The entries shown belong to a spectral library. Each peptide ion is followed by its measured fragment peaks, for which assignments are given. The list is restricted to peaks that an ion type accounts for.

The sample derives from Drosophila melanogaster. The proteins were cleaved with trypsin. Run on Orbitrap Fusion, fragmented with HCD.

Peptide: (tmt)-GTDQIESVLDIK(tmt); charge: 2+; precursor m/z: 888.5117
1. 230.170:52 (tag ion)
2. 259.197:3 (a1)
3. 287.192:9 (b1)
4. 345.141:1 (int TDQ)
5. 360.244:6 (a2)
6. 376.276:48 (y1)
7. 388.240:8 (b2)
8. 415.219:1 (int SVLD)
9. 485.256:2 (b3-H2O)
10. 489.360:100 (y2)
11. 503.267:96 (b3)
12. 603.331:7 (a4)
13. 604.387:24 (y3)
14. 631.326:46 (b4)
15. 716.415:16 (a5)
16. 717.472:23 (y4)
17. 744.410:24 (b5)
18. 816.541:8 (y5)
19. 845.458:7 (a6)
20. 873.453:32 (b6)
21. 879.508:9 (parent-H2O²⁺)
22. 903.572:17 (y6)
23. 932.490:5 (a7)
24. 942.474:11 (b7-H2O)
25. 960.485:28 (b7)
26. 1014.604:3 (y7-H2O)
27. 1031.558:8 (a8)
28. 1032.615:14 (y7)
29. 1041.543:10 (b8-H2O)
30. 1059.553:19 (b8)
31. 1145.700:6 (y8)
32. 1172.637:11 (b9)
33. 1255.748:2 (y9-H2O)
34. 1256.734:4 (y9-NH3)
35. 1269.654:3 (b10-H2O)
36. 1273.758:9 (y9)
37. 1287.664:42 (b10)
38. 1388.788:2 (y10)
39. 1400.749:5 (b11)
Confidence: secure, 99%

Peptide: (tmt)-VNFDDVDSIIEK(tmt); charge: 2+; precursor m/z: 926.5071
1. 120.081:6 (immonium F)
2. 230.170:100 (tag ion)
3. 301.243:19 (a1)
4. 329.238:22 (b1)
5. 376.275:48 (y1)
6. 415.285:3 (a2)
7. 443.281:14 (b2)
8. 487.306:4 (y2-H2O)
9. 505.318:27 (y2)
10. 562.355:9 (a3)
11. 590.350:5 (b3)
12. 618.402:20 (y3)
13. 705.377:19 (b4)
14. 731.485:4 (y4)
15. 818.518:21 (y5)
16. 820.403:35 (b5)
17. 917.508:2 (parent-H2O²⁺)
18. 917.998:4 (parent-NH3²⁺)
19. 919.471:6 (b6)
20. 933.545:8 (y6)
21. 1017.481:2 (b7-NH3)
22. 1032.613:10 (y7)
23. 1034.498:24 (b7)
24. 1103.520:6 (b8-H2O)
25. 1121.530:14 (b8)
26. 1147.637:8 (y8)
27. 1206.618:3 (a9)
28. 1216.603:4 (b9-H2O)
29. 1234.615:8 (b9)
30. 1262.667:3 (y9)
31. 1347.698:4 (b10)
32. 1476.743:3 (b11)
33. 1523.775:4 (y11)
Confidence: secure, 99%

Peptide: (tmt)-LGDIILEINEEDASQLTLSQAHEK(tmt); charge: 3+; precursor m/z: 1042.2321
1. 197.128:5 (int LT-H2O)
2. 215.139:10 (int LT)
3. 216.098:17 (int SQ)
4. 226.082:5 (int NE-H2O)
5. 228.134:5 (int IN)
6. 230.170:38 (tag ion)
7. 243.134:12 (int LE)
8. 244.093:15 (int NE)
9. 315.259:5 (a1)
10. 321.692:10 (y3²⁺)
11. 339.166:4 (int EIN-H2O)
12. 343.254:11 (b1)
13. 357.176:8 (int EIN)
14. 373.135:6 (int NEE)
15. 376.275:48 (y1)
16. 400.275:5 (b2)
17. 464.756:8 (y6²⁺)
18. 487.307:5 (a3)
19. 488.162:12 (int NEED)
20. 505.318:50 (y2)
21. 515.302:83 (b3)
22. 571.821:7 (y8²⁺)
23. 600.392:5 (a4)
24. 628.386:63 (b4)
25. 642.377:65 (y3)
26. 713.414:39 (y4)
27. 713.473:10 (a5)
28. 741.472:96 (b5)
29. 824.445:8 (y5-NH3)
30. 826.560:5 (a6)
31. 841.473:13 (y5)
32. 854.555:61 (b6)
33. 928.505:52 (y6)
34. 955.606:7 (a7)
35. 983.597:100 (b7)
36. 1096.681:37 (b8)
37. 1142.636:31 (y8)
38. 1210.723:13 (b9)
39. 1211.726:13 (b9 isotope)
40. 1255.720:17 (y9)
41. 1339.766:7 (b10)
42. 1340.769:8 (b10 isotope)
43. 1470.811:7 (y11)
44. 1583.833:6 (b12)
45. 1584.838:10 (b12 isotope)
Confidence: secure, 99%

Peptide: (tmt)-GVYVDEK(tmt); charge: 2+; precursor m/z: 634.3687
1. 136.076:11 (immonium Y)
2. 230.170:100 (tag ion)
3. 259.197:6 (a1)
4. 287.192:26 (b1)
5. 358.265:18 (a2)
6. 376.276:43 (y1)
7. 386.260:23 (b2)
8. 505.318:43 (y2)
9. 521.329:6 (a3)
10. 549.324:25 (b3)
11. 620.346:16 (y3)
12. 620.395:5 (a4)
13. 648.392:12 (b4)
14. 719.414:12 (y4)
15. 763.419:37 (b5)
16. 882.478:16 (y5)
17. 892.461:9 (b6)
18. 981.543:5 (y6)
Confidence: secure, 99%

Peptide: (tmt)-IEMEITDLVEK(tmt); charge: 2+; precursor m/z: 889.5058
1. 230.170:100 (tag ion)
2. 261.090:2 (int EM)
3. 315.259:22 (a1)
4. 330.165:3 (int ITD)
5. 343.254:28 (b1)
6. 376.275:49 (y1)
7. 390.133:3 (int EME)
8. 444.301:7 (a2)
9. 472.296:40 (b2)
10. 487.307:3 (y2-H2O)
11. 505.318:30 (y2)
12. 575.342:4 (a3)
13. 603.337:15 (b3)
14. 604.386:16 (y3)
15. 704.384:12 (a4)
16. 717.470:29 (y4)
17. 732.379:48 (b4)
18. 817.469:5 (a5)
19. 832.497:12 (y5)
20. 845.464:21 (b5)
21. 880.499:6 (parent-H2O²⁺)
22. 933.545:18 (y6)
23. 946.511:7 (b6)
24. 1043.527:3 (b7-H2O)
25. 1046.628:12 (y7)
26. 1061.537:51 (b7)
27. 1146.628:3 (a8)
28. 1174.621:19 (b8)
29. 1175.673:5 (y8)
30. 1273.690:11 (b9)
31. 1306.710:7 (y9)
32. 1402.732:7 (b10)
33. 1435.753:9 (y10)
Confidence: secure, 99%

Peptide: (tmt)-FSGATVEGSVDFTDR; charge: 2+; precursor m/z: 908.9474
1. 120.081:8 (immonium F)
2. 158.092:7 (y1-NH3)
3. 175.119:69 (y1)
4. 230.170:79 (tag ion)
5. 235.108:4 (int DF-CO)
6. 263.102:3 (int DF)
7. 273.119:9 (y2-NH3)
8. 290.146:5 (y2)
9. 349.243:25 (a1)
10. 359.156:3 (int GSVD)
11. 374.167:8 (y3-NH3)
12. 377.238:31 (b1)
13. 391.193:5 (y3)
14. 436.276:7 (a2)
15. 464.270:19 (b2)
16. 520.252:4 (y4-H2O)
17. 521.235:6 (y4-NH3)
18. 521.292:16 (b3)
19. 538.262:100 (y4)
20. 564.334:13 (a4)
21. 592.329:25 (b4)
22. 636.262:5 (y5-NH3)
23. 653.289:8 (y5)
24. 665.382:7 (a5)
25. 675.366:9 (b5-H2O)
26. 693.377:39 (b5)
27. 752.357:4 (y6)
28. 764.451:7 (a6)
29. 774.435:7 (b6-H2O)
30. 792.445:25 (b6)
31. 839.389:3 (y7)
32. 893.493:4 (a7)
33. 896.411:33 (y8)
34. 899.945:9 (parent-H2O²⁺)
35. 921.488:24 (b7)
36. 978.509:10 (b8)
37. 1025.454:11 (y9)
38. 1037.547:5 (a9)
39. 1047.532:8 (b9-H2O)
40. 1065.541:13 (b9)
41. 1124.522:9 (y10)
42. 1164.610:5 (b10)
43. 1225.569:10 (y11)
44. 1279.637:25 (b11)
45. 1296.607:5 (y12)
46. 1353.628:11 (y13)
47. 1440.660:22 (y14)
Confidence: secure, 99%